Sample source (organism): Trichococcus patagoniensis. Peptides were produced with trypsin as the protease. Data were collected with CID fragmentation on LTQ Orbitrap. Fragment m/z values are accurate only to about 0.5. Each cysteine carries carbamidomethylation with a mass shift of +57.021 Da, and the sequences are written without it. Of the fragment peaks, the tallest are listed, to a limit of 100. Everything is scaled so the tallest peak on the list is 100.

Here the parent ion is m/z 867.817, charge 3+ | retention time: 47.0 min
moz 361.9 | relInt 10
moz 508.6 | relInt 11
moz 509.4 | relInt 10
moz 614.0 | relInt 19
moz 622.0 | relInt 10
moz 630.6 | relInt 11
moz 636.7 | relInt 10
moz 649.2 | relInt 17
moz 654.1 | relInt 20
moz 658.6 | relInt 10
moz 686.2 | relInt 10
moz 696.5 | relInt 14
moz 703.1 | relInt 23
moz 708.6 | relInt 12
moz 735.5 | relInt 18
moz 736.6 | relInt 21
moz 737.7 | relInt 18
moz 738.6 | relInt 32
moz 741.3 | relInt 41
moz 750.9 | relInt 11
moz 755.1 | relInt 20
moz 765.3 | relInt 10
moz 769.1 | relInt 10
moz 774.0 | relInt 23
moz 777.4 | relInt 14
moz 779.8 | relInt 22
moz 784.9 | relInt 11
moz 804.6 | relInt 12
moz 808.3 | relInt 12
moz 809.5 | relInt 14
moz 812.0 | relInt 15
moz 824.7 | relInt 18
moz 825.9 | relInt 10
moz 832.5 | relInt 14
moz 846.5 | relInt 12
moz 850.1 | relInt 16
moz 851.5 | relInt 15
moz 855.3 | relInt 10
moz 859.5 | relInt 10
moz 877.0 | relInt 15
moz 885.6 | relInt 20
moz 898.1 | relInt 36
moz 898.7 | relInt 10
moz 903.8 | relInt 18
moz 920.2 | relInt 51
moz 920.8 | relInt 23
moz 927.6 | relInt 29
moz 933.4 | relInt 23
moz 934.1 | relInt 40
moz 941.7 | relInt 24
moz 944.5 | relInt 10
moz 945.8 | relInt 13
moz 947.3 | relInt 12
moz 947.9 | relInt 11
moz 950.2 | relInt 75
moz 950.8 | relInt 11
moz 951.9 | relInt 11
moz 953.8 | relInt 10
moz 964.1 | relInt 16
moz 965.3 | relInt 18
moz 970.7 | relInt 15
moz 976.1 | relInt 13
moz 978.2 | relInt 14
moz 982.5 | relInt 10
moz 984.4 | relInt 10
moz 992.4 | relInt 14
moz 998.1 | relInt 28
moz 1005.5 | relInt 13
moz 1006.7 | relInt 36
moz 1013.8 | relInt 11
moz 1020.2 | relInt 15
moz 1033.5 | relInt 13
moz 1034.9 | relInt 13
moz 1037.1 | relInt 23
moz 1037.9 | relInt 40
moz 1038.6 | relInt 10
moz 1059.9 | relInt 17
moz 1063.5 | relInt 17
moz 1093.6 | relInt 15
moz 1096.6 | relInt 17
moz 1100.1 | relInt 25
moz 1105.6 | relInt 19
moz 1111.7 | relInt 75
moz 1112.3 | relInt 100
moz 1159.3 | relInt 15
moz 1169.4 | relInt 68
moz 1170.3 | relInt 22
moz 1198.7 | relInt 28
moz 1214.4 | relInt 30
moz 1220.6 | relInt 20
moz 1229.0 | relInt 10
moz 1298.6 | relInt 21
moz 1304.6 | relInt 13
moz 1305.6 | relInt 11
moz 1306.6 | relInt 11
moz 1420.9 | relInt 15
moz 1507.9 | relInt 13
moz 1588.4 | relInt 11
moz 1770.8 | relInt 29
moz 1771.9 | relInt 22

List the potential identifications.
YTDPILKPGPNTPSSLIATELFVK 0.99

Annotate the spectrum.
b_3-H2O+ 361.9, b_12++ 649.2, b_6+ or y_13++ 703.1, b_14++ 741.3, y_22+++ 779.8, b_15++ 784.9, b_17++ 898.1, y_8+ 920.2, b_18++ 933.4, y_18++ 950.2, y_19++ 1006.7, y_9+ 1033.5, y_21++ 1111.7, y_22++ 1169.4, y_12+ 1304.6, y_12+ isotope 1305.6, y_17+ 1770.8, y_17+ isotope 1771.9